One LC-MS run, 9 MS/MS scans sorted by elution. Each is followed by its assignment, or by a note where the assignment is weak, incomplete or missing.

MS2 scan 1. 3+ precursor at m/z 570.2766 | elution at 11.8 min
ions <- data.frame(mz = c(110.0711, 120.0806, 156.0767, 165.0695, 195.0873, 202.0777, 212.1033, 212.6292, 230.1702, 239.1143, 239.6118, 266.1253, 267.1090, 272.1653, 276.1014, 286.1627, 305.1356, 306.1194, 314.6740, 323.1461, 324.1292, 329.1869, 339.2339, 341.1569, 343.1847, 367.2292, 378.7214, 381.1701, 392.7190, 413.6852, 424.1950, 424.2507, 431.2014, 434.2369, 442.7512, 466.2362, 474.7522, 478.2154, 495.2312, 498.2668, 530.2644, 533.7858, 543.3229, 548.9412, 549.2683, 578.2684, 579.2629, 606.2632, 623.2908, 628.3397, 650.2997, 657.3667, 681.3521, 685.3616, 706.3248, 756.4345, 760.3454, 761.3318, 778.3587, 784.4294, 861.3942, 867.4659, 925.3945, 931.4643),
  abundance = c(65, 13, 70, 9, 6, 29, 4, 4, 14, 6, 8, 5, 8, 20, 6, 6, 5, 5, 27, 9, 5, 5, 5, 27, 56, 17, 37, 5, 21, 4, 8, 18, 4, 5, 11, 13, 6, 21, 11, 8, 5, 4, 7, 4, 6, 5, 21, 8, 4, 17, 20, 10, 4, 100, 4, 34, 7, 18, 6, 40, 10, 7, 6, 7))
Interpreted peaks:
156.0767  y1 +H
341.1569  y3 +GQ
478.2154  y4 +H
239.6118  y4(2+)
579.2629  y5 +T
650.2997  y6 +A
778.3587  y7 +Q
925.3945  y8 +M(+15.99)
367.2292  b1 +(+229.16)-H
424.2507  b2 +G
212.6292  b2(2+)
286.1627  b3(2+) +F
628.3397  b4 +G
314.6740  b4(2+)
685.3616  b5 +G
343.1847  b5(2+)
784.4294  b6 +V
392.7190  b6(2+)
931.4643  b7 +M(+15.99)
466.2362  b7(2+)
530.2644  b8(2+) +Q
266.1253  y2-18
267.1090  y2-17
323.1461  y3-18
324.1292  y3-17
760.3454  y7-18
761.3318  y7-17
381.1701  y7-17(2+)
861.3942  y8-64
867.4659  b7-64
339.2339  a1
543.3229  a3
657.3667  a5
756.4345  a6
548.9412  precursor-64(3+)
195.0873  internal-HG
239.1143  internal-TH
276.1014  internal-M(+15.99)Q
424.1950  internal-THGQ
110.0711  immonium H
120.0806  immonium F
230.1702  whole tag
Best match: (+229.16)-HGFGGVM(+15.99)QATHGQH (0.99)
PTMs: a TMT 6/10/11-plex tag on the N-terminus and oxidation on M7 | Cleavages seen: 12 of 13 | Precursor neutral mass: 1707.808 Da | Cleavage: one end was not made by the enzyme | Order taken from the database: G12-Q13

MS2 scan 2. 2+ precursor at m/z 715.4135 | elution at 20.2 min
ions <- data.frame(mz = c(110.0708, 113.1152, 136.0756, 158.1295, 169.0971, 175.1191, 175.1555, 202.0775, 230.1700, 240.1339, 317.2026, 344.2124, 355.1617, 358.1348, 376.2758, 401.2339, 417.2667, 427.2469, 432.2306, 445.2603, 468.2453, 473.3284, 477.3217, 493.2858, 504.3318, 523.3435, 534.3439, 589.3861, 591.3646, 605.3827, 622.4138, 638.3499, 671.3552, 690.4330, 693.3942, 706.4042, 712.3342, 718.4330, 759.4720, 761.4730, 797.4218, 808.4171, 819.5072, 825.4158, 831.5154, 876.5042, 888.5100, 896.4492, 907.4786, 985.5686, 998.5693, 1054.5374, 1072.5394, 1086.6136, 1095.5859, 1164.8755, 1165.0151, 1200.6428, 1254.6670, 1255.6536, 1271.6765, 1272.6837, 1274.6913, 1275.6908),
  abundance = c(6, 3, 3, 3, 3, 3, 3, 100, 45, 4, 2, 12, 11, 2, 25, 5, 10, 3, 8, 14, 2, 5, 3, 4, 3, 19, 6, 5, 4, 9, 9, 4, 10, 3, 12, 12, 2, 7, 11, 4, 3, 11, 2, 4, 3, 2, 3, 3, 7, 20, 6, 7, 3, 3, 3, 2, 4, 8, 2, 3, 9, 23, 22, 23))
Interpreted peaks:
376.2758  y1 +K(+229.16)
523.3435  y2 +F
622.4138  y3 +V
759.4720  y4 +H
888.5100  y5 +E
985.5686  y6 +P
493.2858  y6(2+)
1086.6136  y7 +T
344.2124  b1 +(+229.16)-N
445.2603  b2 +T
671.3552  b4 +PE
808.4171  b5 +H
907.4786  b6 +V
605.3827  y3-17
427.2469  b2-18
417.2667  a2
706.4042  precursor-18(2+)
110.0708  immonium H
230.1700  whole tag
Best match: (+229.16)-NTPEHVFK(+229.16) (0.99)
PTMs: a TMT 6/10/11-plex tag on the N-terminus and a TMT 6/10/11-plex tag on K8 | Cleavages seen: 7 of 7 | Precursor neutral mass: 1428.812 Da | Cleavage: one end was not made by the enzyme | Order taken from the database: none

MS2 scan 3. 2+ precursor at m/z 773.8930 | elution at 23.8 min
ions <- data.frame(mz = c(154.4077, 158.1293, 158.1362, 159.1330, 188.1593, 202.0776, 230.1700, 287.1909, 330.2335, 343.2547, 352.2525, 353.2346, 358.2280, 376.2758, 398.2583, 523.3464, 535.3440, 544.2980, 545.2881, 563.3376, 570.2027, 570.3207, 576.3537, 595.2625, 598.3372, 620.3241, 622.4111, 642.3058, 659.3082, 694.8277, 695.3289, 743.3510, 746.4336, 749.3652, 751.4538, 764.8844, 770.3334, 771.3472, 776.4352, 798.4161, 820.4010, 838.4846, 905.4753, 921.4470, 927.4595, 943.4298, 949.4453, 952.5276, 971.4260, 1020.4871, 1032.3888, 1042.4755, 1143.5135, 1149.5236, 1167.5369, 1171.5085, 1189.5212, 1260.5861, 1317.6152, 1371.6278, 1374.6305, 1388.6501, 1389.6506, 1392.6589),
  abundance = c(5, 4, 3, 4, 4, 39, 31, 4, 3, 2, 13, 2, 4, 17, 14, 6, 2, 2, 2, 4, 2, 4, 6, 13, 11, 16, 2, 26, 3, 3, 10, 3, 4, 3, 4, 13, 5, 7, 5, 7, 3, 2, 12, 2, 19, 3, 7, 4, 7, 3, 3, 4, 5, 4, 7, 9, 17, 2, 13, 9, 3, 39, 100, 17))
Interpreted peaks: no assignments
Best match: no reliable match
Precursor neutral mass: 1545.771 Da

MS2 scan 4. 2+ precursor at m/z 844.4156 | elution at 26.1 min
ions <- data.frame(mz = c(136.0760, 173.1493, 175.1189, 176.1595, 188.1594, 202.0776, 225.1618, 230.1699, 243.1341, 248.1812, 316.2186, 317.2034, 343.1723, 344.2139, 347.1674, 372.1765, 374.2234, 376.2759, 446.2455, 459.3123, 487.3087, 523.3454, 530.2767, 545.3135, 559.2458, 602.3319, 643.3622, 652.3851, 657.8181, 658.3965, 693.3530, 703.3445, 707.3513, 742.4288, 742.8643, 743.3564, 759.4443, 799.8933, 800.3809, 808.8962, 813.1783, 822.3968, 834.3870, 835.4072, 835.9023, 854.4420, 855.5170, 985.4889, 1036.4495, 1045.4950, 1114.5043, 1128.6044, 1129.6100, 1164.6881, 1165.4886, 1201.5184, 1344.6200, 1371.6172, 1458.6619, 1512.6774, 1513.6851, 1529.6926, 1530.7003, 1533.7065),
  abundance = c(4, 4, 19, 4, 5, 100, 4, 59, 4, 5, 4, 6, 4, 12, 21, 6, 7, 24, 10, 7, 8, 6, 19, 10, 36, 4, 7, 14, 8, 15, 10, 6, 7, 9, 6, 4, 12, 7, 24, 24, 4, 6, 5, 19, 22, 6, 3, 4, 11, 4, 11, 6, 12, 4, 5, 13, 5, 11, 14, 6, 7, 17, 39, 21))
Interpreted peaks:
376.2759  y1 +K(+229.16)
523.3454  y2 +F
652.3851  y3 +E
854.4420  y5 +SD
985.4889  y6 +M
1344.6200  y9 +TEE
344.2139  b1 +(+229.16)-N
703.3445  b4 +TEE
834.3870  b5 +M
1036.4495  b7 +SD
1165.4886  b8 +E
316.2186  a1
835.4072  precursor-18(2+)
835.9023  precursor-17(2+)
230.1699  whole tag
Best match: (+229.16)-NTEEMSDEFK(+229.16) (0.99)
PTMs: a TMT 6/10/11-plex tag on the N-terminus and a TMT 6/10/11-plex tag on K10 | Cleavages seen: 6 of 9 | Precursor neutral mass: 1686.817 Da | Cleavage: one end was not made by the enzyme | Order taken from the database: T2-E4, S6-D7

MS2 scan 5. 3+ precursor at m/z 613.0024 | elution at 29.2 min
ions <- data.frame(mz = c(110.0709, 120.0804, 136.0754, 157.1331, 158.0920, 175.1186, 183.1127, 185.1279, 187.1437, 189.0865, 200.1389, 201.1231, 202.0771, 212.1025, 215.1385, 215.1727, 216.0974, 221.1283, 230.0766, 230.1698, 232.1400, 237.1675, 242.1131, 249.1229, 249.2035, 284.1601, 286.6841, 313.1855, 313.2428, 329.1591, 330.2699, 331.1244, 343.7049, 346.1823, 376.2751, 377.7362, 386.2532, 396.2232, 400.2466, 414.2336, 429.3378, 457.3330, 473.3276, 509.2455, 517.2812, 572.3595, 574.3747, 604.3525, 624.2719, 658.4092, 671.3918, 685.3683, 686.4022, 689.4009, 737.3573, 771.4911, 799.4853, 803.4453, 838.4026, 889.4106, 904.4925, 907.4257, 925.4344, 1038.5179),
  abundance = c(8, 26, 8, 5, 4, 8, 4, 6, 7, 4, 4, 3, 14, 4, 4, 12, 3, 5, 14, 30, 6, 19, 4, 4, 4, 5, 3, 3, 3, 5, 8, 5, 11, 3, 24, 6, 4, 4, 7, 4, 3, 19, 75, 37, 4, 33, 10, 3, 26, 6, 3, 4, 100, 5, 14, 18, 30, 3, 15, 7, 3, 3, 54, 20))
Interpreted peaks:
175.1186  y1 +R
232.1400  y2 +G
346.1823  y3 +N
509.2455  y4 +Y
624.2719  y5 +D
737.3573  y6 +I
838.4026  y7 +T
925.4344  y8 +S
1038.5179  y9 +I
457.3330  b2 +K(+229.16)V
572.3595  b3 +D
286.6841  b3(2+)
686.4022  b4 +N
343.7049  b4(2+)
799.4853  b5 +I
400.2466  b5(2+)
158.0920  y1-17
329.1591  y3-17
907.4257  y8-18
330.2699  a1
429.3378  a2
658.4092  a4
771.4911  a5
183.1127  internal-IS-18
187.1437  internal-TI-28
189.0865  internal-ST
201.1231  internal-IS
215.1385  internal-TI
230.0766  internal-DN
136.0754  immonium Y
230.1698  whole tag
Best match: K(+229.16)VDNIISTIDYNGR (0.98)
PTMs: a TMT 6/10/11-plex tag on K1 | Cleavages seen: 12 of 13 | Precursor neutral mass: 1835.985 Da | Order taken from the database: K1-V2

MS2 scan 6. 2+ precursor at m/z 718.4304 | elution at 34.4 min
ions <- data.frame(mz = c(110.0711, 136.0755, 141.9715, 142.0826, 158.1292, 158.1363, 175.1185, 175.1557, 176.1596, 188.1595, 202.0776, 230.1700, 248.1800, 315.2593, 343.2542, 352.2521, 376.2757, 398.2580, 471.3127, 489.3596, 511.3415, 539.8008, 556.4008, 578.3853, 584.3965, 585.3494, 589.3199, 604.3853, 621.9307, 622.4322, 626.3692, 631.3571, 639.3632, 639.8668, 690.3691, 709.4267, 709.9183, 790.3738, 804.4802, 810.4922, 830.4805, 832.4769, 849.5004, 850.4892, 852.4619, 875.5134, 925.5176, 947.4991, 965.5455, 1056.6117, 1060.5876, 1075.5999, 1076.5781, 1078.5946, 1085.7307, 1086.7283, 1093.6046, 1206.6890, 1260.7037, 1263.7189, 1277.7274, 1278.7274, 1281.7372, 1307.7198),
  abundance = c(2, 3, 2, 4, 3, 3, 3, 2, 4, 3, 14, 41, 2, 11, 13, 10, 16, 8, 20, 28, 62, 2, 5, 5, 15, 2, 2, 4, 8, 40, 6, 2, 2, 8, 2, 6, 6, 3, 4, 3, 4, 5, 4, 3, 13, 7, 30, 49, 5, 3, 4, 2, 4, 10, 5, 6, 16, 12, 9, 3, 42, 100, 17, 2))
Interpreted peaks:
376.2757  y1 +K(+229.16)
489.3596  y2 +I
626.3692  y3 +D(+21.98)
852.4619  y5 +PE
965.5455  y6 +I
1093.6046  y7 +Q
343.2542  b1 +(+229.16)-I
471.3127  b2 +Q
584.3965  b3 +I
810.4922  b5 +PE
947.4991  b6 +D(+21.98)
1060.5876  b7 +I
1075.5999  y7-18
1076.5781  y7-17
315.2593  a1
556.4008  a3
709.4267  precursor-18(2+)
709.9183  precursor-17(2+)
230.1700  whole tag
Best match: (+229.16)-IQIPEDIK(+229.16), carrying a sodium ion in place of a proton (+21.982 Da) at an undetermined site (0.90)
Precursor neutral mass: 1434.846 Da

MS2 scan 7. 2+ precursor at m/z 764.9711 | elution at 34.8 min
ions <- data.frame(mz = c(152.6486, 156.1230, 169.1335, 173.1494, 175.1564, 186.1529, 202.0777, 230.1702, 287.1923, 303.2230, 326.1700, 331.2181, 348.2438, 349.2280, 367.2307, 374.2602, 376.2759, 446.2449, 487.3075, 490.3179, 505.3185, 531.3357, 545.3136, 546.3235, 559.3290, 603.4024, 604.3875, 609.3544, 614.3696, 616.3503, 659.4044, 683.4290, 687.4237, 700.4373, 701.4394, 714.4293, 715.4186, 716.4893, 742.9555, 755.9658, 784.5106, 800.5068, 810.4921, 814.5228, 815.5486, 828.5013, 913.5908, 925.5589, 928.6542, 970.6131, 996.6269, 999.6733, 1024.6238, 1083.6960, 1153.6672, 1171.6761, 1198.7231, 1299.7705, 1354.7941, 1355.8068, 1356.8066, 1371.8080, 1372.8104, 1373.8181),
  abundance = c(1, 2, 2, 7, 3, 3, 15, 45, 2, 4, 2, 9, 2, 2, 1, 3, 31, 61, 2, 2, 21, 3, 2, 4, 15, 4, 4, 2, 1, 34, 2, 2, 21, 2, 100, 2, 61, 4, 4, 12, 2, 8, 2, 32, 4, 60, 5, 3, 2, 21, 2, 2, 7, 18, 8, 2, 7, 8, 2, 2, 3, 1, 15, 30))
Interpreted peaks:
376.2759  y1 +K(+229.16)
505.3185  y2 +E
604.3875  y3 +V
701.4394  y4 +P
814.5228  y5 +L
913.5908  y6 +V
970.6131  y7 +G
1083.6960  y8 +L
1198.7231  y9 +D
331.2181  b1 +(+229.16)-T
446.2449  b2 +D
559.3290  b3 +L
616.3503  b4 +G
715.4186  b5 +V
828.5013  b6 +L
925.5589  b7 +P
1024.6238  b8 +V
1153.6672  b9 +E
487.3075  y2-18
683.4290  y4-18
810.4921  b6-18
303.2230  a1
531.3357  a3
687.4237  a5
800.5068  a6
996.6269  a8
755.9658  precursor-18(2+)
326.1700  internal-PVE
230.1702  whole tag
Best match: (+229.16)-TDLGVLPVEK(+229.16) (0.99)
PTMs: a TMT 6/10/11-plex tag on the N-terminus and a TMT 6/10/11-plex tag on K10 | Cleavages seen: 9 of 9 | Precursor neutral mass: 1527.928 Da | Cleavage: one end was not made by the enzyme | Order taken from the database: none

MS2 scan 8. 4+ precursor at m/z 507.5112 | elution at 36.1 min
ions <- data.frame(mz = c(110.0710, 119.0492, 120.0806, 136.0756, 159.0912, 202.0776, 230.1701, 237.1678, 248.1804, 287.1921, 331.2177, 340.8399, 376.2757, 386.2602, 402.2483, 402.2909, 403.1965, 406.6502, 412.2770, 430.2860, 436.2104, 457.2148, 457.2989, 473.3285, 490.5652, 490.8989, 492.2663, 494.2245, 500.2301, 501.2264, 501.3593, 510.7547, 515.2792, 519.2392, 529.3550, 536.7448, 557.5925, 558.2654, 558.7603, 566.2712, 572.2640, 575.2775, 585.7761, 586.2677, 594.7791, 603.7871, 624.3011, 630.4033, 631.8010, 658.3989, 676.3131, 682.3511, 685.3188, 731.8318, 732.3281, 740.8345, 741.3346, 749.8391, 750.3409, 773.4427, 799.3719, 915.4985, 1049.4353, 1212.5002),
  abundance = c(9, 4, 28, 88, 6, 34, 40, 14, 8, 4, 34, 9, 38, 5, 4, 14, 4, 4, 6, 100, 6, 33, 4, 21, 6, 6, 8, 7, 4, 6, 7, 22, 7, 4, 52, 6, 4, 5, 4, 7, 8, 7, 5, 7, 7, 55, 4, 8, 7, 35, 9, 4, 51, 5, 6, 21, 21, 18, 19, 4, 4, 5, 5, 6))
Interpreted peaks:
376.2757  y1 +K(+229.16)
473.3285  y2 +P
237.1678  y2(2+)
575.2775  y8(2+)
603.7871  y9(2+) +G
685.3188  y10(2+) +Y
749.8391  y11(2+) +E
799.3719  y12(2+) +V
331.2177  b1 +(+229.16)-T
430.2860  b2 +V
529.3550  b3 +V
658.3989  b4 +E
566.2712  y8-18(2+)
594.7791  y9-18(2+)
676.3131  y10-18(2+)
740.8345  y11-18(2+)
412.2770  b2-18
402.2909  a2
501.3593  a3
630.4033  a4
120.0806  immonium F
136.0756  immonium Y
230.1701  whole tag
741.3346  y11-18(2+) iso1
750.3409  y11(2+) iso1
Best match: (+229.16)-TVVEYGEAAFYGPK(+229.16) with a calcium ion in place of two protons (+37.947 Da) (unlocalised) (0.90)
Precursor neutral mass: 2026.016 Da

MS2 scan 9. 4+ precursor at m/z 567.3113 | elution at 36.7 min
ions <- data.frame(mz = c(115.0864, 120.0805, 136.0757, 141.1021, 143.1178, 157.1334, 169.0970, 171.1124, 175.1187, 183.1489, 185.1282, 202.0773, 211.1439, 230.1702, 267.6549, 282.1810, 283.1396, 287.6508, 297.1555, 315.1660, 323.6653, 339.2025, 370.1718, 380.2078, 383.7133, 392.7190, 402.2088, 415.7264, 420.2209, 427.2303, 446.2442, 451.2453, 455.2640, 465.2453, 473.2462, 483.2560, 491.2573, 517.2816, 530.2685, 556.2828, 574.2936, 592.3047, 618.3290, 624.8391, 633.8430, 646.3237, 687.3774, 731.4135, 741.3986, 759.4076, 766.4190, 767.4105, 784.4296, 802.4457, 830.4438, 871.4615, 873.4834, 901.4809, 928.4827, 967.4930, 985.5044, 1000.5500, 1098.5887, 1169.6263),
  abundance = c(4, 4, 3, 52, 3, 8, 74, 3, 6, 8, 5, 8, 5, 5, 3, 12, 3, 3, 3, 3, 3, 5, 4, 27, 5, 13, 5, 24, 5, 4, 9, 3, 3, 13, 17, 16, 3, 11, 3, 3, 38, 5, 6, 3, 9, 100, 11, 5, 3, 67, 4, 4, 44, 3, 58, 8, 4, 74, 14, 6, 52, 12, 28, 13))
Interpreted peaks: no assignments
Best match: unassigned
Precursor neutral mass: 2265.216 Da

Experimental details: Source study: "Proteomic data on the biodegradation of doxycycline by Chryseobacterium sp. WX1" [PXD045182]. The sample under study is from Chryseobacterium sp. P567. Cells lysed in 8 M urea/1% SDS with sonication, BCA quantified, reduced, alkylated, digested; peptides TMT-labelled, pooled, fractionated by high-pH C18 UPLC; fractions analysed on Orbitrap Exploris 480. Experimental condition: strain: WX1; material: cells; time: 24 h; medium: doxycycline degradation medium. Cleaved with trypsin. Data were collected with HCD fragmentation on Orbitrap Exploris 480.